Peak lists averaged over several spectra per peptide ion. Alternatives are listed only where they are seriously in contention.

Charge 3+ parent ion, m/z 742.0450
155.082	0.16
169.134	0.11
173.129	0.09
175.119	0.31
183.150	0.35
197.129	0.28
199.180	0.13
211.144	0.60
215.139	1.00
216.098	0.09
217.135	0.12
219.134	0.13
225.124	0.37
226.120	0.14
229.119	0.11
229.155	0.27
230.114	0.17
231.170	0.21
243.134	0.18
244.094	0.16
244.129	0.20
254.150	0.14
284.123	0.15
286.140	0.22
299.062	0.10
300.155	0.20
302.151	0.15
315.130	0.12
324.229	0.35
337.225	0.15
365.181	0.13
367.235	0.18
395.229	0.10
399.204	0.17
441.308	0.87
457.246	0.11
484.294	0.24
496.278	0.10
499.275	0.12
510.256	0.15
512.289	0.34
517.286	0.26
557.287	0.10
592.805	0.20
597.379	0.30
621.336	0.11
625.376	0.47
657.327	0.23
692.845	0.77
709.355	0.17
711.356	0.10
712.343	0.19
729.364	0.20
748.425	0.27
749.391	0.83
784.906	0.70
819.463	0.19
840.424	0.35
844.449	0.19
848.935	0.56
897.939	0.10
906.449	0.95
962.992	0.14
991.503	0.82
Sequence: ELGLDQAIAEAAEAIPDARDR (firm)
Modified residues: none
Theoretical neutral mass: 2223.1131 Da
Explained intensity: 61%
Protein: Protein phosphatase CheZ (cheZ, P0A9H9)
Location: 34-54
Peak annotations: [(175.119, "y1"), (517.286, "y4"), (729.364, "y6"), (457.246, "y8^2"), (557.287, "y10^2"), (592.805, "y11^2"), (657.327, "y12^2"), (692.845, "y13^2"), (749.391, "y14^2"), (784.906, "y15^2"), (848.935, "y16^2"), (906.449, "y17^2"), (962.992, "y18^2"), (991.503, "y19^2"), (243.134, "b2"), (300.155, "b3"), (499.275, "y4-18"), (711.356, "y6-18"), (712.343, "y6-17"), (897.939, "y17-17^2"), (225.124, "b2-18"), (395.229, "b4-18"), (510.256, "b5-18"), (709.355, "b7-18"), (215.139, "a2"), (183.150, "int(IP-28)"), (211.144, "int(IP)"), (216.098, "int(DQ-28)"), (229.119, "int(LD)"), (244.094, "int(DQ)"), (284.123, "int(PDA)"), (286.140, "int(GLD)"), (315.130, "int(DQA)")]

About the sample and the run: This sample is of Escherichia coli origin. Frag. method: HCD.